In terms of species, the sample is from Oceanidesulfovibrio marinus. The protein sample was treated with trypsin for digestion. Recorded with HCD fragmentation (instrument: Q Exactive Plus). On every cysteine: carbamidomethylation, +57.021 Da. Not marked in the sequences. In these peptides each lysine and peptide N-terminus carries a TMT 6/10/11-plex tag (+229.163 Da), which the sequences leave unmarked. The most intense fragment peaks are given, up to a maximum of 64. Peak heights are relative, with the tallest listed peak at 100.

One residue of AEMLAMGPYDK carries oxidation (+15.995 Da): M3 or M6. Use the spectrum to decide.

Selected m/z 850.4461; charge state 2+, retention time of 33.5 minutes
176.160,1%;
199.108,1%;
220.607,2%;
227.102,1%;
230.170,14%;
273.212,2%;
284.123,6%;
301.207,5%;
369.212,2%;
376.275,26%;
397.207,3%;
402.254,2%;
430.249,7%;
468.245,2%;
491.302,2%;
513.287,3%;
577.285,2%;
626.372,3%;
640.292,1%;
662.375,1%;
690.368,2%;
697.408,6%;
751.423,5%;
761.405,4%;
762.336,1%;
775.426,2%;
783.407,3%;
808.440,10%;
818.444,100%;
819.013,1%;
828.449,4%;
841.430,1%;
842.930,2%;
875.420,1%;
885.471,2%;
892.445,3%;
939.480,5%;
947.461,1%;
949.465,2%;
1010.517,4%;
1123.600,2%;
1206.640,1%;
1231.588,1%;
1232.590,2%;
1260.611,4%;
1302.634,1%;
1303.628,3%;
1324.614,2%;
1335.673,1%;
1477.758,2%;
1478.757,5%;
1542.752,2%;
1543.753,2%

Checked against b5 at 761.405, y6 at 939.480 and y7 at 1010.517: M3 fits, no fit for M6. The site of modification is M3; the peptide is AEM(+15.99)LAMGPYDK.

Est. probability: 99%
Peaks accounted for:
ion	m/z
y1 +K	376.275
y2 +D	491.302
y4 +PY	751.423
y5 +G	808.440
y6 +M	939.480
y7 +A	1010.517
y8 +L	1123.600
b1 +A	301.207
b2 +E	430.249
b3 +M(+15.99)	577.285
b4 +L	690.368
b5 +A	761.405
b6 +M	892.445
b7 +G	949.465
b10 +PYD	1324.614
y9-CH4SO	1206.640
y10-CH4SO	1335.673
b3-CH4SO	513.287
b4-CH4SO	626.372
b5-CH4SO	697.408
b6-CH4SO	828.449
b7-CH4SO	885.471
b10-CH4SO	1260.611
a1	273.212
a2	402.254
a4	662.375
prec-CH4SO++	818.444
prec-H2O++	841.430
whole tag	230.170